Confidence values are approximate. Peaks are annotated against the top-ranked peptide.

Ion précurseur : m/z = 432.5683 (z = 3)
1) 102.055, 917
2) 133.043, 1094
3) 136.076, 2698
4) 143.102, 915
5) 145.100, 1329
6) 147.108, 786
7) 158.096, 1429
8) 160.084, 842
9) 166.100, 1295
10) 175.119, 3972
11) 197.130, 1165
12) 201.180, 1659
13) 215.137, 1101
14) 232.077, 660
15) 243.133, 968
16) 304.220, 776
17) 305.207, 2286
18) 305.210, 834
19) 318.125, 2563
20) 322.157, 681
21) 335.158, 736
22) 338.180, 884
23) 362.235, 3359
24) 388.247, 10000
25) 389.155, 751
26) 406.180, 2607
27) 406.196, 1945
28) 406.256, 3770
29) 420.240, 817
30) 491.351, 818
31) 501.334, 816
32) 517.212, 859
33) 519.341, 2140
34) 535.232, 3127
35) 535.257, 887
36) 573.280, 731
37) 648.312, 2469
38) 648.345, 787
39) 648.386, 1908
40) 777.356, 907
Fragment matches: 175.119 y1 +R | 406.180 y3 +AC[Carbamidomethyl] | 535.232 y4 +E | 648.312 y5 +I | 777.356 y6 +E | 406.256 b1 +[iTRAQ8plex]-T | 519.341 b2 +L | 648.386 b3 +E | 318.125 y2-NH3 | 389.155 y3-NH3 | 517.212 y4-H2O | 501.334 b2-H2O | 491.351 a2 | 648.345 p^2 | 102.055 immonium E | 133.043 immonium C(cam) | 305.210 tag ion
Rank 1: [iTRAQ8plex]-TLEIEAC[Carbamidomethyl]R
Match probability: 99%
Runners-up: nothing close
PTMs: an iTRAQ 8-plex tag on the N-terminus and carbamidomethylation on C7; Calculated mass: 1294.6858 Da; Explained intensity: 44%; Backbone bonds with an ion: 6 of 7; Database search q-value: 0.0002; Neutral mass: 1294.683 Da

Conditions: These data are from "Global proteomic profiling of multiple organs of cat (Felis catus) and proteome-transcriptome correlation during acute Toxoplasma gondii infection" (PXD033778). The sample was obtained from Felis catus. Experimental condition: time: 7 days post-infection. Enzyme: trypsin. Which instrument? TripleTOF 5600.